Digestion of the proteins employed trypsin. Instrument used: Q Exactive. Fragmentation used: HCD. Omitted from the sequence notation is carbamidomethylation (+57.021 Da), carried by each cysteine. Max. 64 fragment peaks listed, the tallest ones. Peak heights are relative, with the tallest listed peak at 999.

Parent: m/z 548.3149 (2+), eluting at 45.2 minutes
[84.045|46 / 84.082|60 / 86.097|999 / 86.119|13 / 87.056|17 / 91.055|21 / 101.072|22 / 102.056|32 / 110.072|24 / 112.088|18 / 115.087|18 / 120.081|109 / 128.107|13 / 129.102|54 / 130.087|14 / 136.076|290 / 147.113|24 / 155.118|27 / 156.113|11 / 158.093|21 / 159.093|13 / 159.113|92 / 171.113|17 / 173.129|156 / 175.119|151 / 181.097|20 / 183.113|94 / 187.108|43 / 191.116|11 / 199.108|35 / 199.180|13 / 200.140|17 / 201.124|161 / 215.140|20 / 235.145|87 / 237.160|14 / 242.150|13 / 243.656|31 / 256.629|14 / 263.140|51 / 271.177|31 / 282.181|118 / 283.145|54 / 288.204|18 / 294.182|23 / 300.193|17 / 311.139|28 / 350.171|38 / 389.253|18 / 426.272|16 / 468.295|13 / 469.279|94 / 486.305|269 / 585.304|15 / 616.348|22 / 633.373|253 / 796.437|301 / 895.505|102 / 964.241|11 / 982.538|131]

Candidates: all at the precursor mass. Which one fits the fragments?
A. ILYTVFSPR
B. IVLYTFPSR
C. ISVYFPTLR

Candidate C: ISVYFPTLR. The b and y ions that match come to 2 for A, 2 for B and 11 for C.

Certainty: firm, 99%
Ions assigned:
- 86.097: imm L/I
- 112.088: imm R-NH3
- 120.081: imm F
- 136.076: imm Y
- 158.093: y_1-NH3
- 159.113: int(SV-CO)
- 171.113: int(PT-CO)
- 173.129: a_2
- 175.119: y_1
- 181.097: int(PT-H2O)
- 183.113: b_2-H2O
- 187.108: int(SV)
- 199.108: int(PT)
- 201.124: b_2
- 215.140: int(TL)
- 235.145: y_4-NH3^2+
- 243.656: y_4^2+
- 263.140: int(VY)
- 271.177: y_2-NH3
- 282.181: b_3-H2O
- 283.145: int(YF-CO)
- 288.204: y_2
- 300.193: b_3
- 311.139: int(YF)
- 350.171: int(SVY)
- 389.253: y_3
- 468.295: y_4-H2O
- 469.279: y_4-NH3
- 486.305: y_4
- 616.348: y_5-NH3
- 633.373: y_5
- 796.437: y_6
- 895.505: y_7
- 982.538: y_8